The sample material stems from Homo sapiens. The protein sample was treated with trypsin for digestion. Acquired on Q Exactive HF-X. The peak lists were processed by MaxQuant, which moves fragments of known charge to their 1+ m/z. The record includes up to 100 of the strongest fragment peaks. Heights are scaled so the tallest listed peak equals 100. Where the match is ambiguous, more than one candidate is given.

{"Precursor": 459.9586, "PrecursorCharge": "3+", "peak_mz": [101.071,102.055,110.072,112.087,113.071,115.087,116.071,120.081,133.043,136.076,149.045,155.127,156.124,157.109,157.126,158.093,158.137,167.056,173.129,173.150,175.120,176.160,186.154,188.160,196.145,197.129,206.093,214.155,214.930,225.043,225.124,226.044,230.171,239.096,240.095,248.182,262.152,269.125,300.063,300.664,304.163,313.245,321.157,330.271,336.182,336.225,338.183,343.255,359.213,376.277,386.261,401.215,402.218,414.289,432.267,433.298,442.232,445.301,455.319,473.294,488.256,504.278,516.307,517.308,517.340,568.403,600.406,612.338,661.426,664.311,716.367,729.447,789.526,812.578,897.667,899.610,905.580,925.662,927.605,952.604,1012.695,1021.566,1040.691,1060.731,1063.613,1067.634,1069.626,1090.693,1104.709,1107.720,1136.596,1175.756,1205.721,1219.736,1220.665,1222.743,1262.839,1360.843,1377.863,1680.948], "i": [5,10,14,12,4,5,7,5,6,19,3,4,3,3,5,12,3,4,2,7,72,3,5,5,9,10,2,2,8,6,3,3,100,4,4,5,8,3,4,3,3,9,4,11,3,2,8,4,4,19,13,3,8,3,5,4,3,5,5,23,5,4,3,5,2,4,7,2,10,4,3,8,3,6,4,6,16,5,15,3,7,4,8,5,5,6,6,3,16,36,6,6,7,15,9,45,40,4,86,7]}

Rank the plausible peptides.
DK(tmt)PK(tmt)LYR
ID confidence: fairly high, 95%

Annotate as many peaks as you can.
112.087 (imm(R-NH3)); 136.076 (imm(Y)); 157.109 (y1-H2O); 158.093 (y1-NH3); 175.120 (y1); 230.171 (intact tag); 321.157 (y2-NH3); 338.183 (y2); 445.301 (a2); 473.294 (b2); 568.403 (internal-PK(tmt)L); 812.578 (internal-K(tmt)PK(tmt)); 899.610 (a4); 905.580 (y5); 925.662 (internal-K(tmt)PK(tmt)L); 927.605 (b4); 1012.695 (a5); 1040.691 (b5); 1262.839 (y6); 1377.863 (prec)

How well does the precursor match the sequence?
The m/z calculates to 459.9588, so the error is -0.4 ppm.

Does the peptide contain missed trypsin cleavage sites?
The enzyme failed to cut after K4, giving a count of 1.

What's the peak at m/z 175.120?
The ion y1 gives the peak at m/z 175.120; it corresponds to the last residue (R), charge 1+.

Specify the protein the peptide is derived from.
Afadin (AFDN, P55196), residues 414 to 420.